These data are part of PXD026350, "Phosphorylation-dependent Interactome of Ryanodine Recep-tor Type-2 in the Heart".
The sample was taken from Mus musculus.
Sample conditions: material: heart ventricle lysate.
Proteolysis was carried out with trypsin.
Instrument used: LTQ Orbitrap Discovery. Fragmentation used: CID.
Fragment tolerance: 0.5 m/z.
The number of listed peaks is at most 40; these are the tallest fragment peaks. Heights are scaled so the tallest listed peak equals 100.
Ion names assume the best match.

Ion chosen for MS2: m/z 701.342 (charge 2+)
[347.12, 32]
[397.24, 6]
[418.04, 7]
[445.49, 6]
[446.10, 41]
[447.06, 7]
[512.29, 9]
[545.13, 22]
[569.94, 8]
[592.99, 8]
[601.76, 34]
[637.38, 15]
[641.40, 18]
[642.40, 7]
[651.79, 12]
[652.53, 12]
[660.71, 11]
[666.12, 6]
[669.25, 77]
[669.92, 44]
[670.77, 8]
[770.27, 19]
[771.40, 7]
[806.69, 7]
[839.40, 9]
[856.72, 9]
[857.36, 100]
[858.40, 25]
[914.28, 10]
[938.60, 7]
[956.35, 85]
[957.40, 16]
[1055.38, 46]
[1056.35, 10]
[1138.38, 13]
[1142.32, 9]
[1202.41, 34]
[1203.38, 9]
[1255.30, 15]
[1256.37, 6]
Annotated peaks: 397.24 -> y3 | 512.29 -> y4 | 641.40 -> y5 | 770.27 -> y6 | 857.36 -> y7 | 956.35 -> y8 | 1055.38 -> y9 | 1202.41 -> y10 | 601.76 -> y10++ | 637.38 -> y11++ | 347.12 -> b3 | 446.10 -> b4 | 545.13 -> b5 | 1142.32 -> b10 | 1255.30 -> b11 | 839.40 -> y7-H2O | 938.60 -> y8-H2O | 418.04 -> a4 | 447.06 -> b4 iso1 | 642.40 -> y5 iso1 | 771.40 -> y6 iso1 | 858.40 -> y7 iso1 | 957.40 -> y8 iso1 | 1056.35 -> y9 iso1 | 1203.38 -> y10 iso1 | 1256.37 -> b11 iso1
Leading candidate: (+57.02)-AAM(+15.99)VVSEEDHLK
Confidence in the match: leaning, 75%
Other contenders: something else (doubtful, 25%)
Observed mass: 1400.669 Da